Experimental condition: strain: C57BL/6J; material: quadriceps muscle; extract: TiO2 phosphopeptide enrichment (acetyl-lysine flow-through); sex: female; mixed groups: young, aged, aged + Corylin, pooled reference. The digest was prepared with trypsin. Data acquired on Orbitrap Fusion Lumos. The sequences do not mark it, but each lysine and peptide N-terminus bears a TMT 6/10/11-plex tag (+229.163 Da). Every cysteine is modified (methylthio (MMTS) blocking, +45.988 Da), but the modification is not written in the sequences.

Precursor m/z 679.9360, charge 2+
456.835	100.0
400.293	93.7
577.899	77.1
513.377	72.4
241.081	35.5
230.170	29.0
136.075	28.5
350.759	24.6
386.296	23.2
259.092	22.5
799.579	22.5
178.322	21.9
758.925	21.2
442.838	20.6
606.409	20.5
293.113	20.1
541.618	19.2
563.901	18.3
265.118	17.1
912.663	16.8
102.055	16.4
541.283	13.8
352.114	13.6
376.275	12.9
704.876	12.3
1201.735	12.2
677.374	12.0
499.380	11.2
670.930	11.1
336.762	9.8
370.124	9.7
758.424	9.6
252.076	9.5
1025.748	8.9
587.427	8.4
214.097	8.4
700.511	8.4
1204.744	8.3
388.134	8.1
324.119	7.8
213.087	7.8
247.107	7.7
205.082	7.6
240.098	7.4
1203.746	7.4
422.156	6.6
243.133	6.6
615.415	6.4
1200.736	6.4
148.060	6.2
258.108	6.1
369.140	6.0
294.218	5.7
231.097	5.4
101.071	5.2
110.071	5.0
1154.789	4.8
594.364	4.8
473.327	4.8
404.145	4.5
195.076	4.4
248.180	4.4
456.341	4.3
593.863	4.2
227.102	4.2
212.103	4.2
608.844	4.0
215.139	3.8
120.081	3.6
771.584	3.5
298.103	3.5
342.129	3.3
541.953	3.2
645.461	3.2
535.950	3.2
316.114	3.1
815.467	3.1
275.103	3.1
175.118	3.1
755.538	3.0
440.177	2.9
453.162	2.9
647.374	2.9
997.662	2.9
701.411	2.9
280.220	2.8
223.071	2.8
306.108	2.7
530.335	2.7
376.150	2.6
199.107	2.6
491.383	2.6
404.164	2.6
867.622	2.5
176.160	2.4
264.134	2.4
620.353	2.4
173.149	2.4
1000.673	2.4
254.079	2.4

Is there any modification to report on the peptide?
No.

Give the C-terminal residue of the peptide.
Glutamate, symbol E.

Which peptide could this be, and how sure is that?
KLVILEGE
Confidence: firm, 99%

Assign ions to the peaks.
148.060 y1, 205.082 y2, 587.427 b1, 700.511 b2, 799.579 b3, 912.663 b4, 456.835 b4++, 1025.748 b5, 513.377 b5++, 1154.789 b6, 577.899 b6++, 606.409 b7++, 316.114 y3-H2O, 771.584 a3, 670.930 parent-H2O++, 102.055 imm(E), 230.170 cleaved tag

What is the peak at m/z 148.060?
m/z 148.060 = y1; the last residue (E), charge 1+.

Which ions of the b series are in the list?
b1, b2, b3, b4, b5, b6 and b7.

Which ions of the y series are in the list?
y1 and y2.